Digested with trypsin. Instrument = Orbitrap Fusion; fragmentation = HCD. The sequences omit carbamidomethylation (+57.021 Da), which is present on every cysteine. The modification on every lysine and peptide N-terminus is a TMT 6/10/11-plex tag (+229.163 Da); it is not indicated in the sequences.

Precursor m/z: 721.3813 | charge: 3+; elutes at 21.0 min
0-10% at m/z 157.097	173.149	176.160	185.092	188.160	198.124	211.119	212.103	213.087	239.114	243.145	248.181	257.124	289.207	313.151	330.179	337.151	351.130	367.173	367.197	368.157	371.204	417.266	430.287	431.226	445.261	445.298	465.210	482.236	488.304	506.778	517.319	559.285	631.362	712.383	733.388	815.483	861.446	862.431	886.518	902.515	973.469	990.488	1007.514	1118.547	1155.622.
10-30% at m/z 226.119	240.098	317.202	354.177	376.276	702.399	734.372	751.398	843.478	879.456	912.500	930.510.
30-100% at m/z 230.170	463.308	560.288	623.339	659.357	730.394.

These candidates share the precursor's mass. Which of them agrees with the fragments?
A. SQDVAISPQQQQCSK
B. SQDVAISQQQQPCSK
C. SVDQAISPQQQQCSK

A; SQDVAISPQQQQCSK. Per candidate, the matched b and y ions number 14 for A, 10 for B and 12 for C.

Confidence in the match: near certain
Fragment annotation: 376.276 y1, 463.308 y2, 623.339 y3, 751.398 y4, 879.456 y5, 1007.514 y6, 317.202 b1, 445.261 b2, 560.288 b3, 659.357 b4, 730.394 b5, 843.478 b6, 930.510 b7, 1155.622 b9, 445.298 y2-H2O, 733.388 y4-H2O, 734.372 y4-NH3, 367.197 y4-H2O++, 861.446 y5-H2O, 862.431 y5-NH3, 431.226 y5-H2O++, 990.488 y6-NH3, 1118.547 y7-NH3, 559.285 y7-H2O++, 712.383 b5-H2O, 912.500 b7-H2O, 289.207 a1, 417.266 a2, 631.362 a4, 702.399 a5, 815.483 a6, 902.515 a7, 157.097 int SP-CO, 185.092 int SP, 198.124 int PQ-CO, 226.119 int PQ, 257.124 int QQ, 313.151 int SPQ, 354.177 int PQQ, 482.236 int PQQQ, 230.170 intact tag